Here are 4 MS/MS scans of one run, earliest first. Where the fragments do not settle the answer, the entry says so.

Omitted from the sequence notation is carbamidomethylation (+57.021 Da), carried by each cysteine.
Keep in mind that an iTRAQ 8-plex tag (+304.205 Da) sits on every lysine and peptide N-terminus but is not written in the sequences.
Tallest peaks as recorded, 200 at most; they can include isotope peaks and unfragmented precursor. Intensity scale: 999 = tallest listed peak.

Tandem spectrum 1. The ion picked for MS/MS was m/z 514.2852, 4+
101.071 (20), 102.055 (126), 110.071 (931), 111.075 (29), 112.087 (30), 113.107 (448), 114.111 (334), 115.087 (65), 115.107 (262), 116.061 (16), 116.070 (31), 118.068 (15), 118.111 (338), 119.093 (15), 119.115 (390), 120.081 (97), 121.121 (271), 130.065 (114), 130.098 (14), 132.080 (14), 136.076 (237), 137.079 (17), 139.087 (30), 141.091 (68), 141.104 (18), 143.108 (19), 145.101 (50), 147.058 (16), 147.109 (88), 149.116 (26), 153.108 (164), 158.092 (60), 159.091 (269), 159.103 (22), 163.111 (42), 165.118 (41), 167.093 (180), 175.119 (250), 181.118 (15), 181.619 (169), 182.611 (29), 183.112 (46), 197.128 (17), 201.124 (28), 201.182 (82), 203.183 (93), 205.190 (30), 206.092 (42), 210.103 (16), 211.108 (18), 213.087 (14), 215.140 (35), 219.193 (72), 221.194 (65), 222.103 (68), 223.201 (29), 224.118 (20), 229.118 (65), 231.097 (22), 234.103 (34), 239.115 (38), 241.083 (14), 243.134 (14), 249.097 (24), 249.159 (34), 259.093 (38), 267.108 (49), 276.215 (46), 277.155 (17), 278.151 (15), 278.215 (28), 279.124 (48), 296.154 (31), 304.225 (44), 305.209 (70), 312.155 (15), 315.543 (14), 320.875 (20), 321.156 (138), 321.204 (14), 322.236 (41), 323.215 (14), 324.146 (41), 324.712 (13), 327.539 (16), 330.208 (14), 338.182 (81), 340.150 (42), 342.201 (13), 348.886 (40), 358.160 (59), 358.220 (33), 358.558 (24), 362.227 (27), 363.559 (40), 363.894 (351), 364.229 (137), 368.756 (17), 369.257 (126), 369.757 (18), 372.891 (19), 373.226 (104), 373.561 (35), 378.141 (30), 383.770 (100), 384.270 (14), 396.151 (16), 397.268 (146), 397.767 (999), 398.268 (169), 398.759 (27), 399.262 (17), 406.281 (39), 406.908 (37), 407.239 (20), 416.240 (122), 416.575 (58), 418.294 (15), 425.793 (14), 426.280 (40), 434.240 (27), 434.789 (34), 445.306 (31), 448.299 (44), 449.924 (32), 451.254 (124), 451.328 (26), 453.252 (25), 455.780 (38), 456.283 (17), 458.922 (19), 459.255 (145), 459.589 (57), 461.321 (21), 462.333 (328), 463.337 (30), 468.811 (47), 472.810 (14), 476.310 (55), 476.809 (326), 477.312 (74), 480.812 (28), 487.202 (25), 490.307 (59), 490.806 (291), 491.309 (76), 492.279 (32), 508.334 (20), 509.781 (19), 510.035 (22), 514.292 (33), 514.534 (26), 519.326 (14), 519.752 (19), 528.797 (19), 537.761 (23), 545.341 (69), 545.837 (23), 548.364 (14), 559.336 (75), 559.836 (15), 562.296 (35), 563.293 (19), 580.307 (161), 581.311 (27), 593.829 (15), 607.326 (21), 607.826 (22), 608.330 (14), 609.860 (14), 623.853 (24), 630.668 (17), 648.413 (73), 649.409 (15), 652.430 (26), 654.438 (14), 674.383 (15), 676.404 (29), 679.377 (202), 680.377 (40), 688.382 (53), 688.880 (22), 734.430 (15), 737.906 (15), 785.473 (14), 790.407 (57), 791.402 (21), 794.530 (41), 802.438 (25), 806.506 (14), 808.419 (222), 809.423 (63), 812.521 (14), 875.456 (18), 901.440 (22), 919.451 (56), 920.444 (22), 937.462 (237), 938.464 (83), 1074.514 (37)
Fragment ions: no ion series assigned
Ranked matches: no confident match

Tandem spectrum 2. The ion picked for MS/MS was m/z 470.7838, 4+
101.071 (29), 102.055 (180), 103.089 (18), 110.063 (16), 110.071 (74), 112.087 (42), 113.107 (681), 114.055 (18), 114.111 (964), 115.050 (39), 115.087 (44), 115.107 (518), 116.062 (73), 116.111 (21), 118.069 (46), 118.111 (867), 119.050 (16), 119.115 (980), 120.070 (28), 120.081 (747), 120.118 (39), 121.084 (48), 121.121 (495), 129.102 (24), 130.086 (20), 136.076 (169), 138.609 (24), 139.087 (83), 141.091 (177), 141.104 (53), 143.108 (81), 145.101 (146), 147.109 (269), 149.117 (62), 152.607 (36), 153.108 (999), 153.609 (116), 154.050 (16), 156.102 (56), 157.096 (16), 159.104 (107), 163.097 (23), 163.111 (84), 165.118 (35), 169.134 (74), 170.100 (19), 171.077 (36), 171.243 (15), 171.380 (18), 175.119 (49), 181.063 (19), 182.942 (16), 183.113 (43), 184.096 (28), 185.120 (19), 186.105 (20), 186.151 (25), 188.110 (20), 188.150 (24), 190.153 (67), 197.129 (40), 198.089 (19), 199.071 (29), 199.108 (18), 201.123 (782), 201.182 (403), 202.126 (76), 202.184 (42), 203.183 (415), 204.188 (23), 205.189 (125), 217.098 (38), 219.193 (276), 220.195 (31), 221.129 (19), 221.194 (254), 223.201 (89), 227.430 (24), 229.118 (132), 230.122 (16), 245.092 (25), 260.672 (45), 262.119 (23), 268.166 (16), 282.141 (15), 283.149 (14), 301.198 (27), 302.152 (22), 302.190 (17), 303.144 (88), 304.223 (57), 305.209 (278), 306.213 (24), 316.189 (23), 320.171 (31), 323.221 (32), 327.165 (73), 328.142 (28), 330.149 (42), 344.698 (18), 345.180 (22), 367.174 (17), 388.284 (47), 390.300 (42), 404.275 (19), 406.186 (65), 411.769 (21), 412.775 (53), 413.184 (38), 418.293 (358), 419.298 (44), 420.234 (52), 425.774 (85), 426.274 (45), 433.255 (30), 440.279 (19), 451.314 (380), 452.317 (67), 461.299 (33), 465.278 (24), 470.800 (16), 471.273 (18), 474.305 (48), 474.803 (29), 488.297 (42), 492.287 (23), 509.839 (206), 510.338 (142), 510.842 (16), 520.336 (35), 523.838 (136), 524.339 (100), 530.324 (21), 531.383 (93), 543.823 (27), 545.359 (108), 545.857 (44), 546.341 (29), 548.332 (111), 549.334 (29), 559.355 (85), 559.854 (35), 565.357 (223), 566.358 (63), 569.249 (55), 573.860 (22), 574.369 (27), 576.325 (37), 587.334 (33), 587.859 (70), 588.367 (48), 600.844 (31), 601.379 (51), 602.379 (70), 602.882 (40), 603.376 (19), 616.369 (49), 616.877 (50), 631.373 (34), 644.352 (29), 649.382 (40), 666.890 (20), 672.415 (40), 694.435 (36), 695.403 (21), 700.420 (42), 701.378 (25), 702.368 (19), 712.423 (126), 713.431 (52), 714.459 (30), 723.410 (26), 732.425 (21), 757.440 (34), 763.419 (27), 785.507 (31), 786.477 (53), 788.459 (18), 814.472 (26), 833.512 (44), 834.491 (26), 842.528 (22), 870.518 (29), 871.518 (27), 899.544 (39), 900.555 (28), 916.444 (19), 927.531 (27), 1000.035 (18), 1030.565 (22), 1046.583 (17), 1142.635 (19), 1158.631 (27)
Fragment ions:
ion	m/z
y1 +K	451.31
y2 +S[-18.0106]	520.34
y2 2+	260.67
y3 +E	649.38
y5 +GG	763.42
y8 +PVA	1030.57
b1 +I	418.29
b2 +I	531.38
b3 +Y	694.44
b4 2+ +R	425.77
b5 2+ +P	474.31
b6 2+ +V	523.84
b7 2+ +A	559.36
b8 2+ +G	587.86
b9 2+ +G	616.37
y3-H2O	631.37
y3-H2O 2+	316.19
y4-H2O 2+	344.70
y11-NH3 2+	723.41
b4-NH3	833.51
a1	390.30
Imm-E	102.06
Imm-R-NH3	112.09
Imm-Y	136.08
cleaved tag	305.21
reporter	113.11
reporter	114.11
reporter	115.11
reporter	116.11
reporter	118.11
reporter	119.12
reporter	120.12
reporter	121.12
cleaved tag 13C	306.21
b1 13C	419.30
b4 2+ 13C	426.27
y1 13C	452.32
b5 2+ 13C	474.80
b6 2+ 13C	524.34
b7 2+ 13C	559.85
b9 2+ 13C	616.88
Ranked matches:
1) IIYRPVAGGES[-18.0106]K (highly likely, 85%)
2) IIYRPVAGGE[-18.0106]SK (less likely, 5%)
Too few site-determining ions to place the modification firmly.
Mods: dehydration on S11
Precursor mass error: -4.2 ppm
Residues whose order the peaks leave open: none

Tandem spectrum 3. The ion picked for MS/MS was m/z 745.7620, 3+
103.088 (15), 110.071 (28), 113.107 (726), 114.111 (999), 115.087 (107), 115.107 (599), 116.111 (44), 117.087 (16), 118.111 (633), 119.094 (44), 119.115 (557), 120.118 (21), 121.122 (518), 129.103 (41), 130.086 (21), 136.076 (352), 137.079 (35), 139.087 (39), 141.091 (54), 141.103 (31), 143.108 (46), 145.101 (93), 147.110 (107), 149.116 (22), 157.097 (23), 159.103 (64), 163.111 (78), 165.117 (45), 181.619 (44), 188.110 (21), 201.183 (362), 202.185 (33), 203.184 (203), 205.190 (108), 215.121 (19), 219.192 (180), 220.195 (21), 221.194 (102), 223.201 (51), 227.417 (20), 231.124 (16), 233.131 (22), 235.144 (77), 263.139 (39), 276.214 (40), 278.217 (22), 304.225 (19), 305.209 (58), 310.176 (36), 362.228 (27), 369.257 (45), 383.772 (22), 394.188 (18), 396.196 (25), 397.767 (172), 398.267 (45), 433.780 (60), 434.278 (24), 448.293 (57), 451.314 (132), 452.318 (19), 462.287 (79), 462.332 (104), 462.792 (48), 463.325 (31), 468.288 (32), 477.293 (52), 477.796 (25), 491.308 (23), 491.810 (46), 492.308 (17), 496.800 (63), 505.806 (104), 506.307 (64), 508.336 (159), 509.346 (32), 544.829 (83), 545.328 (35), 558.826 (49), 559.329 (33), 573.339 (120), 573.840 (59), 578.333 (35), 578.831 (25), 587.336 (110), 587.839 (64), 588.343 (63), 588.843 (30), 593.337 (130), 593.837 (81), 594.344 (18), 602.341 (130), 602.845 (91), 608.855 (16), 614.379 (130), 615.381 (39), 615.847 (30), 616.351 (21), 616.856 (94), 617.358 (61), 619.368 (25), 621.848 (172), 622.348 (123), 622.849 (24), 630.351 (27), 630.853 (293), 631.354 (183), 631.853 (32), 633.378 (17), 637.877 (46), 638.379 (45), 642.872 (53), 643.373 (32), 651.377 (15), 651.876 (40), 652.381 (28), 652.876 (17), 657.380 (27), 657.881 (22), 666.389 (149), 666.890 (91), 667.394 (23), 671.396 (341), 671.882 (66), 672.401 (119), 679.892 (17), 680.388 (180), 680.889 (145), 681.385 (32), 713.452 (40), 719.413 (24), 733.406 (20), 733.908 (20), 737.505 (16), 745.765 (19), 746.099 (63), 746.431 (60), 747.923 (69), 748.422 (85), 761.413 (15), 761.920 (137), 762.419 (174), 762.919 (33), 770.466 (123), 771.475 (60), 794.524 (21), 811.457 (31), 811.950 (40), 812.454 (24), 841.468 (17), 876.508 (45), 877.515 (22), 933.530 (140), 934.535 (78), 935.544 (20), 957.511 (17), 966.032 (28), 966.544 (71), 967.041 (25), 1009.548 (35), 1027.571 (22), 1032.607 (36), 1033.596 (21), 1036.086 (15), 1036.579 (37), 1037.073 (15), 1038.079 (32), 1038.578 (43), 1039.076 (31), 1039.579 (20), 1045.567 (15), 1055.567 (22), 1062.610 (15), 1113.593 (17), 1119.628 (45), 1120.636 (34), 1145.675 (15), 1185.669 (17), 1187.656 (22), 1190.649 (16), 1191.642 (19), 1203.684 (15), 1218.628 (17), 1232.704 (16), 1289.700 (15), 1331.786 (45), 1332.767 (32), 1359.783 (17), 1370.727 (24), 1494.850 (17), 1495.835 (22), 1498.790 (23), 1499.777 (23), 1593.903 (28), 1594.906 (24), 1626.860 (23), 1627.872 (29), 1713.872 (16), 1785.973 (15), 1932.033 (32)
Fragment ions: no ion series assigned
Ranked matches: not identified

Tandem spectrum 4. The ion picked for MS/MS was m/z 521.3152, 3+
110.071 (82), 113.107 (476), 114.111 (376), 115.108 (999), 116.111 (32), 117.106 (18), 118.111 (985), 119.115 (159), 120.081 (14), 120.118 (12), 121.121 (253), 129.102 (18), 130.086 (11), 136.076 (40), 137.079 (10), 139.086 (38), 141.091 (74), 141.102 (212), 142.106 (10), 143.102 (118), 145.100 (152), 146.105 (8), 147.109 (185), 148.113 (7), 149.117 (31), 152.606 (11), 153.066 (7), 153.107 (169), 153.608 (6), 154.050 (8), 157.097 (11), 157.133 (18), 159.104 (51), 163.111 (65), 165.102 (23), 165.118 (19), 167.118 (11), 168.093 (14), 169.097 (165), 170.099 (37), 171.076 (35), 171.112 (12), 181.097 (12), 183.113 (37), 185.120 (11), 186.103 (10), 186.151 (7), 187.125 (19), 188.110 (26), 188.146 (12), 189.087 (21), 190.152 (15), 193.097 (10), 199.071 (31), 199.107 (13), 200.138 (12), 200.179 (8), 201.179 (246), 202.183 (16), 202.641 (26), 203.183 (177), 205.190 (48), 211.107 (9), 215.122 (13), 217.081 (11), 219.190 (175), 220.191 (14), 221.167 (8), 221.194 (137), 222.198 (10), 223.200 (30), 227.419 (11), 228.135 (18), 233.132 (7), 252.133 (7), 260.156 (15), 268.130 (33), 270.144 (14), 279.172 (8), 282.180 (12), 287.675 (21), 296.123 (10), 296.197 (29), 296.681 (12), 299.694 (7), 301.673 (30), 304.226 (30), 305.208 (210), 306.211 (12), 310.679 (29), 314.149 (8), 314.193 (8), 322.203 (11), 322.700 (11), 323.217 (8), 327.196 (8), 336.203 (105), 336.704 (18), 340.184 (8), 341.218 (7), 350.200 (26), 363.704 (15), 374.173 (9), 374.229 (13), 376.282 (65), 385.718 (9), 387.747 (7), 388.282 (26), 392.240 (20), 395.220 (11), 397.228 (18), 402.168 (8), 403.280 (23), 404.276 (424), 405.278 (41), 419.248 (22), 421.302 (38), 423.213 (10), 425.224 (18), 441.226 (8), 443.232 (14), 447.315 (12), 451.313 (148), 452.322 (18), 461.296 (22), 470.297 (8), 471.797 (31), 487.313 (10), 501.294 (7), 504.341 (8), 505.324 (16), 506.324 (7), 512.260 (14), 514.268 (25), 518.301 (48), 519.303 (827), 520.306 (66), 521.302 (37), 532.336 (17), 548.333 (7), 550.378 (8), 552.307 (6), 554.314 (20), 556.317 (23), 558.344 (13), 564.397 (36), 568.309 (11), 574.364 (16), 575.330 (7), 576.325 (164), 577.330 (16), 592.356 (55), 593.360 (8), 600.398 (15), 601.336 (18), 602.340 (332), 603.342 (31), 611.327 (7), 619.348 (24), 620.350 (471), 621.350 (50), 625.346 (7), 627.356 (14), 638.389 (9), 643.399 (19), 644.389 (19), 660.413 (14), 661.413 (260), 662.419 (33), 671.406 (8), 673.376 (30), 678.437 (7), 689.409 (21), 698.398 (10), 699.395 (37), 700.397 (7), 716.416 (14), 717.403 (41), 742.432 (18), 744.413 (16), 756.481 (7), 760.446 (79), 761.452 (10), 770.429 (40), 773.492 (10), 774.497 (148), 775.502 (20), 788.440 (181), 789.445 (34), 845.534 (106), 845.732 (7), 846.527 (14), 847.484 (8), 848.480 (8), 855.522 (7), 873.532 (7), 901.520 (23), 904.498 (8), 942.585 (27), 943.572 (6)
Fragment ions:
ion	m/z
y1 +K	451.31
y2 +L	564.40
y3 +N[-17.0265]	661.41
y4 +L	774.50
y4 2+	387.75
y5 +A	845.53
y6 +P	942.59
y6 2+	471.80
b1 +V	404.28
b2 +D	519.30
b3 +T	620.35
b4 +P	717.40
b5 +A	788.44
b6 +L	901.52
y3-H2O	643.40
y3-NH3	644.39
y3-NH3 2+	322.70
y4-H2O	756.48
b2-H2O	501.29
b3-H2O	602.34
b4-H2O	699.40
b5-H2O	770.43
a1	376.28
a3	592.36
a4	689.41
a5	760.45
a6	873.53
internal PA-CO	141.10
internal PA	169.10
internal TP-CO	171.11
internal TP-H2O	181.10
internal LN[-17.0265]-CO	183.11
internal DT-CO	189.09
internal DT-H2O	199.07
internal TP	199.11
internal LN[-17.0265]	211.11
internal DT	217.08
internal TPA-H2O	252.13
internal TPA	270.14
internal PAL	282.18
cleaved tag	305.21
reporter	113.11
reporter	114.11
reporter	115.11
reporter	116.11
reporter	117.11
reporter	118.11
reporter	119.12
reporter	120.12
reporter	121.12
internal PA-CO 13C	142.11
internal PA 13C	170.10
cleaved tag 13C	306.21
b1 13C	405.28
b2 13C	520.31
a3 13C	593.36
b3-H2O 13C	603.34
b3 13C	621.35
y3 13C	662.42
b4-H2O 13C	700.40
a5 13C	761.45
y4 13C	775.50
b5 13C	789.45
Ranked matches:
1) VDTPALN[-17.0265]LK (highly likely, 90%)
Mods: ammonia loss on N7
Precursor mass error: -6.3 ppm
Residues whose order the peaks leave open: none

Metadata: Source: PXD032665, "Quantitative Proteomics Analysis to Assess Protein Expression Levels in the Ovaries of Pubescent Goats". Sample organism: Capra hircus. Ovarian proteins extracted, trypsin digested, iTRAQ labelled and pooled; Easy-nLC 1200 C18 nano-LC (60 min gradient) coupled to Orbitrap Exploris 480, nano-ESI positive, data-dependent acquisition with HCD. The sample: strain: Anhui white goat; material: ovary; itraq mix: prepubertal and pubertal ovaries. Digested with trypsin.